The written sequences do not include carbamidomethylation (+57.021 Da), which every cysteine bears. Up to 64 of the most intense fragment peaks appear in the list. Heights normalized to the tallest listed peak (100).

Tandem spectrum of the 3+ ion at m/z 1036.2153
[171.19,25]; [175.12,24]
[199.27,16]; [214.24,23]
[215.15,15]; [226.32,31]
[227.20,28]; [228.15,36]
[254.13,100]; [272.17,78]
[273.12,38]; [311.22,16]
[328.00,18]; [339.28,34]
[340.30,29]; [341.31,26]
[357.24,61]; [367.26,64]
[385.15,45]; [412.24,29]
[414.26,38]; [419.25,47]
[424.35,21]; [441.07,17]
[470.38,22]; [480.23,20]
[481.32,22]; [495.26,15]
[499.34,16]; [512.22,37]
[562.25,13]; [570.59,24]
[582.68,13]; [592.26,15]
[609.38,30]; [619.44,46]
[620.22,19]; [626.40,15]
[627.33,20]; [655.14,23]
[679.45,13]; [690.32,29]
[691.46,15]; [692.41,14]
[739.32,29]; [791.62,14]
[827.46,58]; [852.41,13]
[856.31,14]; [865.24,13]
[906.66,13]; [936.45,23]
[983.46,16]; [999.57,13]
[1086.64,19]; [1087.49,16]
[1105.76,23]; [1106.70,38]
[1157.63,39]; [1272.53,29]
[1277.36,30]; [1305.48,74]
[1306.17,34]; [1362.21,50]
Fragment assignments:
y_1 +R	175.12
y_3 +ML	419.25
y_5 +TV	619.44
y_6 +A	690.32
y_7 +H	827.46
y_7²⁺	414.26
y_9 +GD	999.57
y_10 +S	1086.64
y_11 +A	1157.63
y_12 +D	1272.53
y_16²⁺	865.24
y_18²⁺ +AA	936.45
y_26²⁺	1305.48
b_2 +IG	171.19
b_3 +T	272.17
b_4 +L	385.15
b_3-H2O	254.13
b_4-H2O	367.26
b_5-H2O	480.23
a_5	470.38
y_6 13C	691.46
y_10 13C	1087.49
First choice: IGTLLGGANVNILAAQLSQDASGDHATVMLR (confident)
Modifications: none
Calculated monoisotopic mass: 3105.6241 Da
Precursor mass error: -0.0 ppm
Share of listed intensity explained: 45%
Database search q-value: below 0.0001
Protein: D-3-phosphoglycerate dehydrogenase (serA, I7FJ29)
Protein positions: 470-500
Species: Mycolicibacterium smegmatis
Residues the ladder does not order: I1-G2, G6-L13, Q16-Q19, G23-D24, T27-V28, M29-L30

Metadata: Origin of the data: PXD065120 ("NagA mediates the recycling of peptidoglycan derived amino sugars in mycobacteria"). Origin (species): Mycolicibacterium smegmatis. Protease: trypsin. These spectra were measured on Orbitrap Fusion. Fragment m/z values are accurate only to about 0.5.